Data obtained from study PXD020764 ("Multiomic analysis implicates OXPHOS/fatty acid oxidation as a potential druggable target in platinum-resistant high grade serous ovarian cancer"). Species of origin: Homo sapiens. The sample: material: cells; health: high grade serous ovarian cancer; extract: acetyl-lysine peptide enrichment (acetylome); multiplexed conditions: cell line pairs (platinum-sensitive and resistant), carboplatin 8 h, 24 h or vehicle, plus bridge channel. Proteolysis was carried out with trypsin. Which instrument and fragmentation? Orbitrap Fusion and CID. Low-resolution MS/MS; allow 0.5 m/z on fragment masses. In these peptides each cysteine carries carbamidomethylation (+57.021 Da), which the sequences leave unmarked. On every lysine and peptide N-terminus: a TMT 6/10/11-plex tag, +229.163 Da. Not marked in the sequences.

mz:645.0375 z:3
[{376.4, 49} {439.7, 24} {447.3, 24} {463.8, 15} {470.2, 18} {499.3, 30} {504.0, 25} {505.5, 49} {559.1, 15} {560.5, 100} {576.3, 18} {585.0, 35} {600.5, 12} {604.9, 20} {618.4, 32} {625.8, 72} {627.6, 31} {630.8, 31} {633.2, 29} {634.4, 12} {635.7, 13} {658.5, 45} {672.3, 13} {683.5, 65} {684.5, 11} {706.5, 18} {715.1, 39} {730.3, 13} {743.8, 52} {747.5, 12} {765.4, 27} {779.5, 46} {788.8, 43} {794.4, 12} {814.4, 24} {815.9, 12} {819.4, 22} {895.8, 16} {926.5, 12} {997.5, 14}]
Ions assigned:
683.5	y6
814.4	y7
779.5	b5
504.0	b7²⁺
560.5	b8²⁺
625.8	b9²⁺
815.9	b13²⁺
684.5	y6 iso1
First choice: LMAAYVQLMPALVQR, high
Formula: C85[13C]4H150N21[15N]O21S2
Calculated mass: 1932.0892 Da
Precursor error: +0.8 ppm
Bonds covered: 5 of 14
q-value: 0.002
Precursor neutral mass: 1932.091 Da